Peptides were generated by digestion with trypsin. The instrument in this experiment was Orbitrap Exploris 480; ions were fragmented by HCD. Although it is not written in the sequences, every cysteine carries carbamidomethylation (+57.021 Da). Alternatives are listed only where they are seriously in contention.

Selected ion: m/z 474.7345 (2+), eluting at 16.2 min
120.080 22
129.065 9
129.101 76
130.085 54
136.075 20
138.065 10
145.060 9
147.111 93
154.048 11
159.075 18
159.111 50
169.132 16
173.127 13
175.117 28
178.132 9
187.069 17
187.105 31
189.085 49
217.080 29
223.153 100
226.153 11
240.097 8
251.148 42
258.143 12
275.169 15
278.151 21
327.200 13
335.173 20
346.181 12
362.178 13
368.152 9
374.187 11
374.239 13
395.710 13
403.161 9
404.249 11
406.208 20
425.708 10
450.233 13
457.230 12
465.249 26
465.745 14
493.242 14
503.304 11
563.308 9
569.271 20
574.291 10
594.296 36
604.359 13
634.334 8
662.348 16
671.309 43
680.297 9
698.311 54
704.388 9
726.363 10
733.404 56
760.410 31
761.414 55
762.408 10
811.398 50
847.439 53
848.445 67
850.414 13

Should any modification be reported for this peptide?
None to report.

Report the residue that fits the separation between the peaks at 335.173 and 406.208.
The spacing comes out at 71.035. That corresponds to alanine (A), residue mass 71.037.

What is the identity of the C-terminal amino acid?
Lysine (K)

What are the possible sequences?
1) HIEYAGMK (99%)

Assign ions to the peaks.
m/z 129.101: y1-H2O
m/z 130.085: y1-NH3
m/z 136.075: imm Y
m/z 147.111: y1
m/z 223.153: a2
m/z 251.148: b2
m/z 278.151: y2
m/z 335.173: y3
m/z 362.178: b3-H2O
m/z 406.208: y4
m/z 569.271: y5
m/z 671.309: b6
m/z 680.297: y6-H2O
m/z 698.311: y6
m/z 811.398: y7

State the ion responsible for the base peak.
The signal at m/z 223.153 corresponds to a2, namely the first 2 residues (HI), charge 1+, minus CO.

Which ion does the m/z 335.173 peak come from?
That's y3 at m/z 335.173, in other words the last 3 residues (GMK), charge 1+.

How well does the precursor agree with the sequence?
With a calculated m/z of 474.7340, the error comes to +1.0 ppm.

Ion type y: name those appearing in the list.
y1, y2, y3, y4, y5, y6 and y7.